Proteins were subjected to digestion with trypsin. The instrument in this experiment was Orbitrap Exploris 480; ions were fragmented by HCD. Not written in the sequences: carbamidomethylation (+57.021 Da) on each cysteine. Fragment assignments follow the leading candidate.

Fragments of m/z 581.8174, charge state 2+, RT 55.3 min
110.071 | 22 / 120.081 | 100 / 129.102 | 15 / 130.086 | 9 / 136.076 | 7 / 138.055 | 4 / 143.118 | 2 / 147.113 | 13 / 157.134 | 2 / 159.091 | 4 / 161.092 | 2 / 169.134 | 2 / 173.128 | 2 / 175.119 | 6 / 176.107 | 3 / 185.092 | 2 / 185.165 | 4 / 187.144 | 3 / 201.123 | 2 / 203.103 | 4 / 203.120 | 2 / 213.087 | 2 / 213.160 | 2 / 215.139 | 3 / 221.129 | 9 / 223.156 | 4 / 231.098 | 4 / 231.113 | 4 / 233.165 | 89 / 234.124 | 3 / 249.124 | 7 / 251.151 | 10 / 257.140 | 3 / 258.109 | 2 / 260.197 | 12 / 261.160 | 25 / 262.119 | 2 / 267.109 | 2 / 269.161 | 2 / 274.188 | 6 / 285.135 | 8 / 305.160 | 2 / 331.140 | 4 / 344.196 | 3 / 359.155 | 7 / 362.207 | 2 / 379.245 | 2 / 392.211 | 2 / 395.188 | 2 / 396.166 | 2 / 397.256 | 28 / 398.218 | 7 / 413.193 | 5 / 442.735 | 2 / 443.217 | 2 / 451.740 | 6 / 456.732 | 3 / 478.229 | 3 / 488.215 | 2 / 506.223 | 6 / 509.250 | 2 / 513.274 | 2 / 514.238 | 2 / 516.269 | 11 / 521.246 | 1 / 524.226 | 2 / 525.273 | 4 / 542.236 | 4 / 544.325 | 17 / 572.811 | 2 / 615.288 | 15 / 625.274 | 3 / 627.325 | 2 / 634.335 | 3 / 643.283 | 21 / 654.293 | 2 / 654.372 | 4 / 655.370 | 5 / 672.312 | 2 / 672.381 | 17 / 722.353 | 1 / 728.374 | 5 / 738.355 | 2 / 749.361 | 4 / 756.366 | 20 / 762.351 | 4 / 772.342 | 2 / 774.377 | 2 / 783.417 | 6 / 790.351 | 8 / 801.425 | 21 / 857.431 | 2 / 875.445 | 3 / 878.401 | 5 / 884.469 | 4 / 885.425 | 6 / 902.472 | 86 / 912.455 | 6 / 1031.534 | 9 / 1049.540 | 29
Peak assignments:
| m/z | ion |
|---|---|
| 147.113 | y1 |
| 260.197 | y2 |
| 397.256 | y3 |
| 544.325 | y4 |
| 672.381 | y5 |
| 801.425 | y6 |
| 902.472 | y7 |
| 451.740 | y7++ |
| 1049.540 | y8 |
| 525.273 | y8++ |
| 261.160 | b2 |
| 362.207 | b3 |
| 129.102 | y1-H2O |
| 130.086 | y1-NH3 |
| 379.245 | y3-H2O |
| 783.417 | y6-H2O |
| 392.211 | y6-H2O++ |
| 884.469 | y7-H2O |
| 442.735 | y7-H2O++ |
| 1031.534 | y8-H2O |
| 516.269 | y8-H2O++ |
| 344.196 | b3-H2O |
| 885.425 | b7-H2O |
| 443.217 | b7-H2O++ |
| 233.165 | a2 |
| 572.811 | parent-H2O++ |
| 203.103 | int(TE-CO) |
| 213.087 | int(TE-H2O) |
| 221.129 | int(FT-CO) |
| 223.156 | int(HL-CO) |
| 231.098 | int(TE) |
| 231.113 | int(FT-H2O) |
| 249.124 | int(FT) |
| 251.151 | int(HL) |
| 257.140 | int(FH-CO) |
| 258.109 | int(EQ) |
| 285.135 | int(FH) |
| 359.155 | int(TEQ) |
| 398.218 | int(FHL) |
| 413.193 | int(QFH) |
| 506.223 | int(FTEQ) |
| 542.236 | int(EQFH) |
| 110.071 | immonium H |
| 120.081 | immonium F |
Sequence: IFTEQFHLK
Confidence: 0.99
Other possibilities: none close
Mods: none; Error: +1.7 ppm; Matched intensity: 75%; Cleavages seen: 8 of 8; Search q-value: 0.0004; Residues whose order the peaks leave open: none